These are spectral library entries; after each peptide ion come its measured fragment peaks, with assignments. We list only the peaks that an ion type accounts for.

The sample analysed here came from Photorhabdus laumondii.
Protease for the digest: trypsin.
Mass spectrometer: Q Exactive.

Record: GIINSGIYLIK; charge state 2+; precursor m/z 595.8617
84.082,3 "imm K-NH3"
86.097,100 "imm L/I"
87.056,2 "imm N"
129.102,4 "y(1)-H2O"
130.087,5 "y(1)-NH3"
136.076,3 "imm Y"
143.118,53 "a(2)"
147.113,11 "y(1)"
171.113,22 "b(2)"
200.140,3 "internal-IN-CO"
202.082,4 "internal-NS"
228.135,9 "internal-IN"
258.145,2 "internal-SGI"
259.104,3 "internal-NSG"
260.197,7 "y(2)"
277.156,2 "internal-IY"
284.197,5 "b(3)"
315.167,2 "internal-INS"
334.181,3 "internal-GIY"
372.189,5 "internal-INSG"
373.282,6 "y(3)"
421.209,2 "internal-SGIY"
445.755,2 "y(8)-NH3^2"
447.260,3 "internal-GIYL"
502.298,2 "y(9)-NH3^2"
536.345,10 "y(4)"
706.451,9 "y(6)"
793.483,19 "y(7)"
889.513,3 "y(8)-H2O"
890.501,7 "y(8)-NH3"
907.526,31 "y(8)"
1003.585,3 "y(9)-NH3"
1020.611,12 "y(9)"
Estimated confidence: 99%

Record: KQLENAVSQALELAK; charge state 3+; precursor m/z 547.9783
120.081,16 "b(2)-H2O^2"
129.103,23 "y(1)-H2O"
130.086,9 "y(1)-NH3"
147.113,20 "y(1)"
185.129,6 "internal-AL"
215.140,6 "internal-LE-CO"
216.098,23 "internal-SQ"
218.151,13 "y(2)"
243.134,9 "internal-LE"
287.135,10 "internal-SQA"
307.168,8 "b(5)^2"
314.171,10 "internal-ALE"
331.235,17 "y(3)"
342.688,14 "b(6)^2"
421.737,5 "y(8)-NH3^2"
435.738,6 "b(8)^2"
460.276,17 "y(4)"
499.289,10 "b(4)"
573.359,29 "y(5)"
596.305,12 "b(5)-NH3"
613.331,30 "b(5)"
644.398,54 "y(6)"
656.372,5 "a(6)"
666.359,9 "b(6)-H2O"
667.342,24 "b(6)-NH3"
684.368,100 "b(6)"
755.433,16 "y(7)-NH3"
772.462,17 "y(7)"
783.437,18 "b(7)"
842.465,7 "y(8)-NH3"
852.450,5 "b(8)-H2O"
859.489,88 "y(8)"
870.470,5 "b(8)"
958.561,5 "y(9)"
Estimated confidence: 99%

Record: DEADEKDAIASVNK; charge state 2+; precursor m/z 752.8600
129.103,76 "y(1)-H2O"
130.086,17 "y(1)-NH3"
147.113,36 "y(1)"
217.082,38 "a(2)"
243.146,11 "y(2)-H2O"
244.129,31 "y(2)-NH3"
245.077,86 "b(2)"
261.156,100 "y(2)"
298.105,6 "b(3)-H2O"
316.114,27 "b(3)"
360.224,19 "y(3)"
431.141,27 "b(4)"
447.256,38 "y(4)"
473.272,6 "y(9)^2"
518.294,45 "y(5)"
528.789,8 "y(10)-H2O^2"
537.795,17 "y(10)^2"
560.182,14 "b(5)"
595.309,19 "y(11)^2"
630.826,47 "y(12)^2"
686.345,6 "y(13)-H2O^2"
688.277,6 "b(6)"
695.349,24 "y(13)^2"
702.416,21 "y(7)"
743.850,22 "parent-H2O^2"
744.351,39 "parent-NH3^2"
785.292,6 "b(7)-H2O"
803.304,19 "b(7)"
817.442,47 "y(8)"
874.343,27 "b(8)"
945.540,32 "y(9)"
987.426,24 "b(9)"
1058.464,15 "b(10)"
1074.583,20 "y(10)"
1127.484,13 "b(11)-H2O"
1145.498,13 "b(11)"
1189.607,19 "y(11)"
1226.558,7 "b(12)-H2O"
1244.565,9 "b(12)"
1260.648,11 "y(12)"
1358.602,6 "b(13)"
1359.607,9 "b(13) iso1"
Estimated confidence: 99%